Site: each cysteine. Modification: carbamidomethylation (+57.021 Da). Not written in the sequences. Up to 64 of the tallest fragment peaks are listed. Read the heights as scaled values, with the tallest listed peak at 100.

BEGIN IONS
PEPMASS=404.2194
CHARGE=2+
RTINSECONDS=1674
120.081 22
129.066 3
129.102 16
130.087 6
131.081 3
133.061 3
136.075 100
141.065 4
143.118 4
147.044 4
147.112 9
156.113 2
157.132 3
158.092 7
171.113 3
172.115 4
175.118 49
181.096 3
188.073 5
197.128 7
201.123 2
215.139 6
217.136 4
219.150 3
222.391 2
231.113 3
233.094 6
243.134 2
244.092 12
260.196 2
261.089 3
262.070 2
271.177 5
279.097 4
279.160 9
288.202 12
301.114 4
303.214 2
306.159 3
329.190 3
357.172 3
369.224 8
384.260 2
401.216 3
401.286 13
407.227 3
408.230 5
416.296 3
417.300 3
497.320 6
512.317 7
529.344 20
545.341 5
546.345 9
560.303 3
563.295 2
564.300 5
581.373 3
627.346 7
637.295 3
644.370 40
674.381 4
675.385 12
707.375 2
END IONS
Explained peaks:
imm. Y 136.075
y1-NH3+ 158.092
y1+ 175.118
b3+ 244.092
b4+ 357.172
Assignment: ADGLIYR, less likely, 35%; alternatively SSSELRK isolated at M+1, less likely, 5%
Precursor neutral mass: 806.424 Da

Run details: The biological material was derived from Mus musculus. Sample conditions: material: male germ cells; fraction: fraction 1. Proteolysis was carried out with trypsin. Run on Q Exactive HF, fragmented with HCD.